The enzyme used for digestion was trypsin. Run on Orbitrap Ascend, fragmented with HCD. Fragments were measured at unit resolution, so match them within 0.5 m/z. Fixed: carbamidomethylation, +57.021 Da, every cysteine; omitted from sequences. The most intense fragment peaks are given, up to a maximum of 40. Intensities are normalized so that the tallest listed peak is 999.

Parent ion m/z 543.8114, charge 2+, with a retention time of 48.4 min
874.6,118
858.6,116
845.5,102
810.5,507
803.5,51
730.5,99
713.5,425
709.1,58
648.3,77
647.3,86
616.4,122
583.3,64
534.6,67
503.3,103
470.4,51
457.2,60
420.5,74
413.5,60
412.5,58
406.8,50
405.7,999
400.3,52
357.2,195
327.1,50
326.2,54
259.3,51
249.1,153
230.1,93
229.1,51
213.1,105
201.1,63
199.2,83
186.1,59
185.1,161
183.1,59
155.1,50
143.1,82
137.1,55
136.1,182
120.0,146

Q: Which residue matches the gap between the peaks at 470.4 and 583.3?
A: The step is 112.9; leucine or isoleucine (L/I) has residue mass 113.1 and matches it.

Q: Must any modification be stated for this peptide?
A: Affirmative: a heavy SILAC label on R9.

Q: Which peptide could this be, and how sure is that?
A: VEQFLTIAR[+10.0083]
Assignment confidence: very strong

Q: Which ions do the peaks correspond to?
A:
- immonium F, 120.0
- y1, 185.1
- a2, 201.1
- b2, 229.1
- b3, 357.2
- y4, 470.4
- y5, 583.3
- y6-NH3, 713.5
- y6, 730.5
- a7, 803.5
- y7, 858.6
- a8, 874.6

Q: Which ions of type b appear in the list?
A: b2 and b3.